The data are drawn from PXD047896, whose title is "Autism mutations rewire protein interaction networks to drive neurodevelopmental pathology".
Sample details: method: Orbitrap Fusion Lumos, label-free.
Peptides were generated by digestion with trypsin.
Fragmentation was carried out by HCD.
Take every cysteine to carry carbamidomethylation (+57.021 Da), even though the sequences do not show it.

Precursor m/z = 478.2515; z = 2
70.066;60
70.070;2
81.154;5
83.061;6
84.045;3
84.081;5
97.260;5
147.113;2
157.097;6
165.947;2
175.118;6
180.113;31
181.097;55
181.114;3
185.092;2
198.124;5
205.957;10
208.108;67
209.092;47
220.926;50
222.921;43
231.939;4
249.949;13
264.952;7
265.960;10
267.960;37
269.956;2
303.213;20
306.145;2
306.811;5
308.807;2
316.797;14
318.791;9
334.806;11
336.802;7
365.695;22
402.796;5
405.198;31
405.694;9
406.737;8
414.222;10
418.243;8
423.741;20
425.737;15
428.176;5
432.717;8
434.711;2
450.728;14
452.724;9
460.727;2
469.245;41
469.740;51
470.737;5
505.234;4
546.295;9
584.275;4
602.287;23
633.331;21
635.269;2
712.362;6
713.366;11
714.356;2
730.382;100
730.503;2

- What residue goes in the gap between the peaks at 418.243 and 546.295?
  A gap of 128.052 fits glutamine (Q), residue mass 128.059.

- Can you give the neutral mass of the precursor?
  954.488 Da, obtained as 2 × (m/z − 1.00728).

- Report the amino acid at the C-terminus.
  K = lysine.

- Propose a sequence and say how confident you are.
  QPPSQDRK - confident

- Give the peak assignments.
  730.382 [y6], 208.108 [b2-H2O], 70.066 [imm P], 469.740 [precursor-NH3++], 209.092 [b2-NH3], 469.245 [precursor-H2O++], 405.198 [b7++], 365.695 [y6++], 633.331 [y5], 303.213 [y2], 414.222 [y7++], 546.295 [y4], 418.243 [y3], 157.097 [internal PS-CO], 84.081 [imm K-NH3], 198.124 [a2], 428.176 [internal PSQD], 584.275 [internal PSQDR], 84.045 [imm Q-NH3], 185.092 [internal PS], 147.113 [y1], 306.145 [b3-NH3]